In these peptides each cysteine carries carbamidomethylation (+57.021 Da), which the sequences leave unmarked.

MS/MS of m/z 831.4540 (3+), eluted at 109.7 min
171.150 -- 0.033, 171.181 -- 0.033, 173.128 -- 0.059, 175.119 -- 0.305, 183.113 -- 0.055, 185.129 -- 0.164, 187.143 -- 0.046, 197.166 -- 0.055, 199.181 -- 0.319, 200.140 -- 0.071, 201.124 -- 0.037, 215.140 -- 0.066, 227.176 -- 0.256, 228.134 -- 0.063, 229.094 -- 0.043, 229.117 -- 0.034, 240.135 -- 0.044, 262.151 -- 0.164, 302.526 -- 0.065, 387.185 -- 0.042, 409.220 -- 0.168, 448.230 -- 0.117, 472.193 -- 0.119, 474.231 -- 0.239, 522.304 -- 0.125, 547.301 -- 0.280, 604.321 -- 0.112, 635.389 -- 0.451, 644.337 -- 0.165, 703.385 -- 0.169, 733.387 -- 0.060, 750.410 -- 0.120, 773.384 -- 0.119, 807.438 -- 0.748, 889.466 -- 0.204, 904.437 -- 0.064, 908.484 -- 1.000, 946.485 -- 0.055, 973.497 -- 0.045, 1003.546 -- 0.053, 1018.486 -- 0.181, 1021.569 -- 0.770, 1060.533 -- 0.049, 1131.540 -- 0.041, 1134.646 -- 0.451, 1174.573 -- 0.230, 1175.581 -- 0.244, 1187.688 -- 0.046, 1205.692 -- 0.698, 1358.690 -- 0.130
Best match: GVPAAHAVWGNNIAILTGDILFSR, 99%
Molecular formula: C114H178N32O31
Calculated monoisotopic mass: 2491.3336 Da
Precursor error: +2.6 ppm
Share of listed intensity explained: 89%
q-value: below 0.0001
Measured neutral mass: 2491.340 Da
Order taken from the database: G1-A7
Fragment annotation:
908.484,y8
1021.569,y9
807.438,y7
1205.692,y11
1134.646,y10
635.389,y5
199.181,int IL-28
175.119,y1
547.301,int PAAHAV
227.176,int IL
1175.581,b12 13C
1174.573,b12
889.466,b9
703.385,b8
409.220,y3
644.337,b13^2
185.129,int IA
262.151,y2
1358.690,b14
522.304,y4
750.410,y6
472.193,int WGNN
448.230,int PAAHA
604.321,b7
200.140,int NI-28
215.140,int LT
228.134,int NI
733.387,y6-17
946.485,b10
1060.533,b11
1187.688,y11-18
187.143,int LT-28
240.135,int PAA
229.094,int NN
387.185,int LTGD
201.124,int DI-28
229.117,int DI

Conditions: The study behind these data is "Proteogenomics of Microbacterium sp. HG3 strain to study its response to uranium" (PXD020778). The material is from Microbacterium sp. The sample: strain: HG3. The proteins underwent trypsin digestion. The experiment used Q Exactive HF as its mass spectrometer.